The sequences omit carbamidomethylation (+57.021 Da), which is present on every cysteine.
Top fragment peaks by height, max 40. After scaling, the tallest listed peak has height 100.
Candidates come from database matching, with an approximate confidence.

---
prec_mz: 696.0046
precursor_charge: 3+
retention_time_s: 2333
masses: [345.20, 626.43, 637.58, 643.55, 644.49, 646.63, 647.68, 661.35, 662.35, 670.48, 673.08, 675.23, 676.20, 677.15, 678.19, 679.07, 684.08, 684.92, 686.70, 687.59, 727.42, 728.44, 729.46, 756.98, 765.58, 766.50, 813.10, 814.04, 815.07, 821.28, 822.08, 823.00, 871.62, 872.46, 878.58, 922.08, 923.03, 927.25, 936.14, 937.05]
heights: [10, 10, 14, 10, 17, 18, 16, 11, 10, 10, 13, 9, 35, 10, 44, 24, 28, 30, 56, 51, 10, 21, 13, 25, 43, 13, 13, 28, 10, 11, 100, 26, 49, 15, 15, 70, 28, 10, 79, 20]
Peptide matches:
1. TNEVLLEHTNQSQNTETK | 90%
Modifications: none
Calculated mass: 2084.9974 Da
Precursor mass error: -2.6 ppm
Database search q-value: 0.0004
Precursor neutral mass: 2084.992 Da
Order not shown by the fragments: T1-N2, H8-S12, Q13-K18
Labelled peaks:
- b3, 345.20
- y11++, 644.49
- b6, 670.48
- b12++, 684.08
- y13++, 765.58
- y14++, 822.08
- y15++, 871.62
- y16++, 936.14

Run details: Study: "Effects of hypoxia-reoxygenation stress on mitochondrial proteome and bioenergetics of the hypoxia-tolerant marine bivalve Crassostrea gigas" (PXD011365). Material from Magallana gigas was analysed. Experimental condition: material: gill mitochondria; extract: phosphoprotein-enriched mitochondrial proteins. Digestion was done with trypsin. Fragmentation used: CID. Low-resolution MS/MS; allow 0.5 m/z on fragment masses.